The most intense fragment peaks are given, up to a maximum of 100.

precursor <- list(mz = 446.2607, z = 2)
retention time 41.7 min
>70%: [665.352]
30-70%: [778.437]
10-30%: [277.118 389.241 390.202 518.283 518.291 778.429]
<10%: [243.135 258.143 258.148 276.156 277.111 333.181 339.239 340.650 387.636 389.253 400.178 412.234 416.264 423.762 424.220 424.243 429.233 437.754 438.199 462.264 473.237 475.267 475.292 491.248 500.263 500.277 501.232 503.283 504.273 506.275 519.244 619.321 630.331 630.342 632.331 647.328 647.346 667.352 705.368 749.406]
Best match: LLFEIEK (0.99)
Mods: none; Chemical formula: C43H70N8O12; Intensity explained: 73%; Cleavages seen: 5 of 6; Neutral mass: 890.507 Da; Stretches of unproven order: E6-K7
Labelled peaks: 243.135 (internal EI) | 258.143 (y2-H2O) | 276.156 (y2) | 277.118 (internal FE) | 333.181 (y5 2+) | 389.241 (y3) | 390.202 (internal LFE) | 437.754 (parent-NH3 2+) | 475.292 (a4) | 500.277 (y4-H2O) | 503.283 (b4) | 518.283 (y4) | 519.244 (internal FEIE) | 647.346 (y5-H2O) | 665.352 (y5) | 778.437 (y6)

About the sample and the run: The analysed material came from Chryseobacterium nematophagum. Experimental condition: material: culture supernatant (secreted proteins); time: overnight culture; extract: TCA precipitation. The protease here was trypsin. Acquired on timsTOF HT.